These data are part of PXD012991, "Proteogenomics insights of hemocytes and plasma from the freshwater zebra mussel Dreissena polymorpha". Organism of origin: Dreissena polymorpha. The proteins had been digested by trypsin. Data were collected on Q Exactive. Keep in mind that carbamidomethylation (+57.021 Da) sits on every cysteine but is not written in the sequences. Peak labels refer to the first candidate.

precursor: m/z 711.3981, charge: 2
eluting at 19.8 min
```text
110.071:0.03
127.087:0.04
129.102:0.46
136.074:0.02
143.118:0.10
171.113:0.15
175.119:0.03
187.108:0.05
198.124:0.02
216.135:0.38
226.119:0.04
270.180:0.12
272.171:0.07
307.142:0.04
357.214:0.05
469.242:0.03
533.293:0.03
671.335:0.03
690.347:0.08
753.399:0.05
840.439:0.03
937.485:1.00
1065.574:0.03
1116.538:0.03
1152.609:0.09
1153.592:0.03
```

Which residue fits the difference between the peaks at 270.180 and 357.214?
Spacing 87.034 -> serine (S), residue mass 87.032.

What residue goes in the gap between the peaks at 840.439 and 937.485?
The residue matching the gap of 97.046 is proline (P), residue mass 97.053.

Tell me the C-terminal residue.
R (arginine).

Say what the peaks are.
[(175.119, "y1+"), (272.171, "y2+"), (753.399, "y6+"), (840.439, "y7+"), (937.485, "y8+"), (469.242, "y8++"), (1065.574, "y9+"), (533.293, "y9++"), (1152.609, "y10+"), (171.113, "b2+"), (270.180, "b3+"), (357.214, "b4+"), (143.118, "a2+"), (187.108, "int VS"), (198.124, "int PQ-CO"), (216.135, "int SK"), (226.119, "int PQ")]

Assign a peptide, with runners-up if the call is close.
{"GIVSKPSPQQQPR": "99%"}

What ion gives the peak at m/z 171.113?
It is b2+ at m/z 171.113: the first 2 residues (GI), charge 1+.